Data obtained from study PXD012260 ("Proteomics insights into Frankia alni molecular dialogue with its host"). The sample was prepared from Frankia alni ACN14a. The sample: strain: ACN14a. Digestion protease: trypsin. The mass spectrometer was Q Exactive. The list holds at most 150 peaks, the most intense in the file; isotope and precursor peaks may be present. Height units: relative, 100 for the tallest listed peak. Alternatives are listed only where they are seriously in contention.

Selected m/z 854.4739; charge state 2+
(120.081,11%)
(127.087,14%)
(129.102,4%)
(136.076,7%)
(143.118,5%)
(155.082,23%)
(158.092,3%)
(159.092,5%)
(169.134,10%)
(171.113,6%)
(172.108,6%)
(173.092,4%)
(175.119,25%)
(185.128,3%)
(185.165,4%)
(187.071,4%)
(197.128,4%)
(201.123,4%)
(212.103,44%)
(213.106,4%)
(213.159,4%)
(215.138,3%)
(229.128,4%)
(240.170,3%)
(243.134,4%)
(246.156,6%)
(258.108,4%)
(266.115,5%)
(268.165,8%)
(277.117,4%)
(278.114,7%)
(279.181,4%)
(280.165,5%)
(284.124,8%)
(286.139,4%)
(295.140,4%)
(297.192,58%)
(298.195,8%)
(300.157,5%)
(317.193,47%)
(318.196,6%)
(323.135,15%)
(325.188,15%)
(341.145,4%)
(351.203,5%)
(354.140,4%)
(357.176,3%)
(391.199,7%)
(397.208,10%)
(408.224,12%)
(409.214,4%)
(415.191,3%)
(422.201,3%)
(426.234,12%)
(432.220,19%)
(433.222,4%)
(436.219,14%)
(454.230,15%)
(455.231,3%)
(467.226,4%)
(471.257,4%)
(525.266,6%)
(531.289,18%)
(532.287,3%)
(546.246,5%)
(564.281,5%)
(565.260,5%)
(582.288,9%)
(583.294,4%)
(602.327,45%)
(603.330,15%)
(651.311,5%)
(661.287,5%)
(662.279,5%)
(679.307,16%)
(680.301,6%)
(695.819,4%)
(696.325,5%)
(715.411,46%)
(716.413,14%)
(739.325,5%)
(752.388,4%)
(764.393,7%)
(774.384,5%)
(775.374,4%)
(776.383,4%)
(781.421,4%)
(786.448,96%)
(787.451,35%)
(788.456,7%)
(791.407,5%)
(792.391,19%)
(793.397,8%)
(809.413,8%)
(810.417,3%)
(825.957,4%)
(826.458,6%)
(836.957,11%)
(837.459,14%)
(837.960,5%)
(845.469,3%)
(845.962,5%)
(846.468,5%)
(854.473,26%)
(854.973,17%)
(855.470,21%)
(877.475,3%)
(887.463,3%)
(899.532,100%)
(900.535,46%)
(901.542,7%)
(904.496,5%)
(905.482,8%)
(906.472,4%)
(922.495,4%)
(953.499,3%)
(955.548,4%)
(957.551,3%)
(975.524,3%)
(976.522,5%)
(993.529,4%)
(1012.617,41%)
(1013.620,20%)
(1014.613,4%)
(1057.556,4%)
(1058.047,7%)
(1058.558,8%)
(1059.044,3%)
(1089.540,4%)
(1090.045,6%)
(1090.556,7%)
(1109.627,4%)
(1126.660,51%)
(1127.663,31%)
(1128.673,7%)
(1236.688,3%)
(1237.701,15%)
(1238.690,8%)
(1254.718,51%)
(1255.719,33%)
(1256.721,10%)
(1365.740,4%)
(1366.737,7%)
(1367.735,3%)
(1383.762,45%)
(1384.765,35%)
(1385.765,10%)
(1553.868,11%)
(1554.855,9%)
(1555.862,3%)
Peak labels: y1 (175.119) | y2 (246.156) | y3 (317.193) | y4 (432.220) | y5 (531.289) | y6 (602.327) | y7 (715.411) | y8 (786.448) | y9 (899.532) | y10 (1012.617) | y11 (1126.660) | y12 (1254.718) | y13 (1383.762) | y15 (1553.868) | y16++ (825.957) | b2 (155.082) | b3 (212.103) | b4 (325.188) | b5 (454.230) | b6 (582.288) | b7 (696.325) | b8 (809.413) | b9 (922.495) | b10 (993.529) | y1-NH3 (158.092) | y2-NH3 (229.128) | y4-NH3 (415.191) | y11-NH3 (1109.627) | y12-NH3 (1237.701) | y13-H2O (1365.740) | y13-NH3 (1366.737) | b5-H2O (436.219) | b6-H2O (564.281) | b6-NH3 (565.260) | b7-NH3 (679.307) | b8-H2O (791.407) | b8-NH3 (792.391) | b9-H2O (904.496) | b9-NH3 (905.482) | b10-H2O (975.524) | a2 (127.087) | a4 (297.192) | a5 (426.234) | a8 (781.421) | precursor-H2O++ (845.469) | precursor-NH3++ (845.962) | precursor++ (854.473) | int. GL-CO (143.118) | int. GL (171.113) | int. LA (185.128) | int. DA (187.071) | int. LE-CO (215.138) | int. LE (243.134) | int. EQ (258.108) | int. PGL (268.165) | int. AVD (286.139) | int. GLE (300.157) | int. AVDA (357.176) | int. PGLE (397.208) | int. PGLEQ (525.266) | b3 isotope (213.106) | a4 isotope (298.195) | y3 isotope (318.196) | y4 isotope (433.222) | b5 isotope (455.231) | y5 isotope (532.287) | b6 isotope (583.294) | y6 isotope (603.330) | y7 isotope (716.413) | y8 isotope (787.451) | y8 2nd isotope (788.456) | b8-NH3 isotope (793.397) | b8 isotope (810.417) | y16++ isotope (826.458) | precursor-NH3++ isotope (846.468) | precursor++ isotope (854.973) | precursor++ 2nd isotope (855.470) | y9 isotope (900.535) | y9 2nd isotope (901.542) | y10 isotope (1013.620) | y11 isotope (1127.663) | y11 2nd isotope (1128.673) | y12 isotope (1255.719) | y12 2nd isotope (1256.721) | y13-NH3 isotope (1367.735) | y13 isotope (1384.765) | y13 2nd isotope (1385.765)
Call: GPGLEQNLLALAVDAAR
Posterior probability: 99%
Intensity explained: 80%
Cleavages seen: 16 of 16
Source protein: methylmalonyl-CoA mutase (mutB, Q0RFZ8)
Protein's organism: Frankia alni